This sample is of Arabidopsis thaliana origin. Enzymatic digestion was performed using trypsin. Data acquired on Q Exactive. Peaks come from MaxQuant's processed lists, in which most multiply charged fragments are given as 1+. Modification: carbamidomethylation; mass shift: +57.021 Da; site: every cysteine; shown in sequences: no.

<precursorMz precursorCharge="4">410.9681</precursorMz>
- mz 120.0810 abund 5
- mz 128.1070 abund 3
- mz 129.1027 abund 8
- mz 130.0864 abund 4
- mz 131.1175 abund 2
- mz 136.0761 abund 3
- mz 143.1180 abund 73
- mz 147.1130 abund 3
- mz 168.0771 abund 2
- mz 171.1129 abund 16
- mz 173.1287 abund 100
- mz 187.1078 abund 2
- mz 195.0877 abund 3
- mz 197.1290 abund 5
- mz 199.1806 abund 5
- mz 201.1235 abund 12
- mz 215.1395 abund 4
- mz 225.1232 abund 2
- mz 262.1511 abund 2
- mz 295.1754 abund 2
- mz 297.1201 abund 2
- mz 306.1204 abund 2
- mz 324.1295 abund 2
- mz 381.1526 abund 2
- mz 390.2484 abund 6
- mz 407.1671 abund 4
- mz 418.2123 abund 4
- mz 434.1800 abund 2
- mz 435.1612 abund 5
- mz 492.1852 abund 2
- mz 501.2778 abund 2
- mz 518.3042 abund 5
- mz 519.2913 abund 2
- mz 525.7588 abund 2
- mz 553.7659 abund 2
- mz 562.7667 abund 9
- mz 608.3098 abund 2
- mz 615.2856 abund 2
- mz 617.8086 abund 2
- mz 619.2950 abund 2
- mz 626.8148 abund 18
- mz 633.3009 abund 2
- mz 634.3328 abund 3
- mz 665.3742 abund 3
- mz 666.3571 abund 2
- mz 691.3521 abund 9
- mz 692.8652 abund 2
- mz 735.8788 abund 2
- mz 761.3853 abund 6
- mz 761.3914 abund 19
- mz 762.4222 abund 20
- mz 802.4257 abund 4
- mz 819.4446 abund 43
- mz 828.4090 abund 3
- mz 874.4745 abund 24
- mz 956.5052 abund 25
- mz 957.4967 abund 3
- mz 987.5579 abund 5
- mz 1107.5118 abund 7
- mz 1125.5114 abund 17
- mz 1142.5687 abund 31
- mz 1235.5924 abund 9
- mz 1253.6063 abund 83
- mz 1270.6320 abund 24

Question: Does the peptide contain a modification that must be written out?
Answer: Yes (deamidation on Q7).

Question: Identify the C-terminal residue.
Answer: Lysine, symbol K.

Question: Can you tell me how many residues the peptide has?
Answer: Length: 15 residues.

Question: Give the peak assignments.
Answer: [(147.1130, "y1"), (390.2484, "y3"), (518.3042, "y4"), (665.3742, "y5"), (762.4222, "y6"), (819.4446, "y7"), (956.5052, "y8"), (1142.5687, "y10"), (1270.6320, "y11"), (735.8788, "y13(2+)"), (171.1129, "b2"), (129.1027, "y1-H2O"), (130.0864, "y1-NH3"), (501.2778, "y4-NH3"), (802.4257, "y7-NH3"), (1253.6063, "y11-NH3"), (626.8148, "y11-H2O(2+)"), (553.7659, "b11-NH3(2+)"), (143.1180, "a2"), (173.1287, "int. SL-CO"), (187.1078, "int. VS"), (195.0877, "int. HG"), (201.1235, "int. SL"), (324.1295, "int. GQ(+0.98)H"), (381.1526, "int. GQ(+0.98)HG"), (120.0810, "imm F")]

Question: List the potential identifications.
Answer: AVSLQGQ(+0.98)HGPFQSRK
Confidence: 90%
Other contenders: nothing close

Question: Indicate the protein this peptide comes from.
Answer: 2S seed storage protein 2 (AT2S2, P15458), residues 124 to 138 (other genes whose proteins hold it: 2).

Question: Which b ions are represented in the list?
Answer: b2.